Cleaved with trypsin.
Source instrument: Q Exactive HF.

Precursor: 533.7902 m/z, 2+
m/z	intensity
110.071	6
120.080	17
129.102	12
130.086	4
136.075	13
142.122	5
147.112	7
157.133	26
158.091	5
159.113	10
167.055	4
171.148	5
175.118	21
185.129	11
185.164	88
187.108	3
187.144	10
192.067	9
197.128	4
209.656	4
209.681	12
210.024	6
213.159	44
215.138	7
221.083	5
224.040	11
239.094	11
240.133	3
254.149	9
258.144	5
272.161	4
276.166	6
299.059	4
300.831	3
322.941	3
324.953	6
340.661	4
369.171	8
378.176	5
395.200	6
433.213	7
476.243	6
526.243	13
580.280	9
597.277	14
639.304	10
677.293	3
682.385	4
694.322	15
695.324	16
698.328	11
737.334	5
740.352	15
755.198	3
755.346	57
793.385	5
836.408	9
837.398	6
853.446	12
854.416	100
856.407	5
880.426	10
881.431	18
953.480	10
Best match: IVVGTAMYGR, probability 99%
Modifications: none; Formula: C47H79N13O13S; Calculated monoisotopic mass: 1065.5641 Da; Bonds covered: 8 of 9; Precursor neutral mass: 1065.566 Da; Order taken from the database: Y8-G9
Peak labels: y1 (175.118); y3 (395.200); y4 (526.243); y5 (597.277); y6 (698.328); y7 (755.346); y7^2+ (378.176); y8 (854.416); y9 (953.480); b2 (213.159); y1-17 (158.091); y6-18^2+ (340.661); y7-18 (737.334); y7-18^2+ (369.171); y8-18 (836.408); a2 (185.164); int VGT-18 (240.133); int VGT (258.144); imm Y (136.075)